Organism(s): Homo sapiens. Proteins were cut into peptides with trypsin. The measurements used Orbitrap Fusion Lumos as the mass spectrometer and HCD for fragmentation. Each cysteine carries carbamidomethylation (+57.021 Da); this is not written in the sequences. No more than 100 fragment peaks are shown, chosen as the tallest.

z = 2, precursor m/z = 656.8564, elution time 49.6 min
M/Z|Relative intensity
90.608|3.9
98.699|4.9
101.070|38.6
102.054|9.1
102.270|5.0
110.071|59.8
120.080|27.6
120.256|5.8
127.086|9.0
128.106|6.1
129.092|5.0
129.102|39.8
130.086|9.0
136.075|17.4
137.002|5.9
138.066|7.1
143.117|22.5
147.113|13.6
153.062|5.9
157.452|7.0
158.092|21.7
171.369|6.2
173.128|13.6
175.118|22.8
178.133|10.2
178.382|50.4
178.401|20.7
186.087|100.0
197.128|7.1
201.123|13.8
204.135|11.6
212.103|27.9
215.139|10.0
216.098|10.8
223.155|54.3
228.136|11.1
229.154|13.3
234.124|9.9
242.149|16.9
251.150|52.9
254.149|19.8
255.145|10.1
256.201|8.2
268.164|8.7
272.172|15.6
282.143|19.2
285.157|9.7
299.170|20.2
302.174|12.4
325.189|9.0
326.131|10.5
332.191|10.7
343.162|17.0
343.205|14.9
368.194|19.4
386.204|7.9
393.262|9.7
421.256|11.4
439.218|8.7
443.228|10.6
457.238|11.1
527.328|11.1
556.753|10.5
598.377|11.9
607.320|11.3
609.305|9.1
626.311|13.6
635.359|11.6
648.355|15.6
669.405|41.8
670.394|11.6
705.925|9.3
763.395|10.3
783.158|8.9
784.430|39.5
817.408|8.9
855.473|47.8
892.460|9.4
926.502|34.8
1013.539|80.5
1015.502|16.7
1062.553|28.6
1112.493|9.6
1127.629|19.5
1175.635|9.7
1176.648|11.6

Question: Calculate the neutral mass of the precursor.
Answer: 1311.698 Da; that is (m/z − 1.00728) times 2.

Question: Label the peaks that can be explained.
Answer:
147.113	y1
204.135	y2
332.191	y3
607.320	y5
892.460	y8
1062.553	y10
1175.635	y11
251.150	b2
421.256	b4
635.359	b6
129.102	y1-H2O
130.086	y1-NH3
443.228	y4-NH3
223.155	a2
393.262	a4
101.070	immonium Q
110.071	immonium H
120.080	immonium F
1176.648	y11 M+1

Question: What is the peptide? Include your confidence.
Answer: HLGIVDAFQQGK
Match confidence: almost certain, 99%

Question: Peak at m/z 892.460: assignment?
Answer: The identity of the m/z 892.460 peak is y8: the last 8 residues (VDAFQQGK), charge 1+.

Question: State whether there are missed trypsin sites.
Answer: No site was missed.

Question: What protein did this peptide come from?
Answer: Serpin B9 (SERPINB9, P50453), residues 286 to 297.